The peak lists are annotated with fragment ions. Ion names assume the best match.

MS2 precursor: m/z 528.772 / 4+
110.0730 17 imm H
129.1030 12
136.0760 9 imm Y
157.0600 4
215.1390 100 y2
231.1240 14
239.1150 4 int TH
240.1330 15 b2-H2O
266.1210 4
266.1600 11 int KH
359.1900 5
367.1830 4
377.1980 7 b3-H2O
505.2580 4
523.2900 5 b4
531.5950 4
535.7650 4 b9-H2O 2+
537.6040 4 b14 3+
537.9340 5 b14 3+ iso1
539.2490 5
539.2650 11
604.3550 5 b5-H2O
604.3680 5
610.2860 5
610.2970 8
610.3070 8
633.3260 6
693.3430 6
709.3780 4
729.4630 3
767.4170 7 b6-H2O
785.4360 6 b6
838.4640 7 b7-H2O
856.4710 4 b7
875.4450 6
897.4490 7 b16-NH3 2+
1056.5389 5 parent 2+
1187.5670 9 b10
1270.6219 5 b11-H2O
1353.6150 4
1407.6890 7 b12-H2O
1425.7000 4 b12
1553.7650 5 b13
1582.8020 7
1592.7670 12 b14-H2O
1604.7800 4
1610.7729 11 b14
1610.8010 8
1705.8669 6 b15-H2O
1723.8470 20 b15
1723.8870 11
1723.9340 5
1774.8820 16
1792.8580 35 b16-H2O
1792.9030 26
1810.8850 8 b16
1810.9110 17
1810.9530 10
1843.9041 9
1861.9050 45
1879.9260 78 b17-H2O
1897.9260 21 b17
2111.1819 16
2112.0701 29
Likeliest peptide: EKHKVYACEVTHQGLSSPV (0.99)
Modifications: none
Share of listed intensity explained: 58%
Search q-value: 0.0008
Neutral mass: 2111.059 Da

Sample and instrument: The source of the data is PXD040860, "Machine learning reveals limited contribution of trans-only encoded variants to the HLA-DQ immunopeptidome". Sample from Homo sapiens. Conditions of this sample: run type: fraction series; strain: IHW09090; material: HLA-homozygous B lymphoblastoid cells; medium: RPMI with 15% fetal bovine serum and sodium pyruvate; extract: HLA-DQ-bound peptides (SPVL3 antibody affinity eluate); fraction: RP-HPLC fraction 18. Protease digestion: not performed. Instrument = TripleTOF 5600.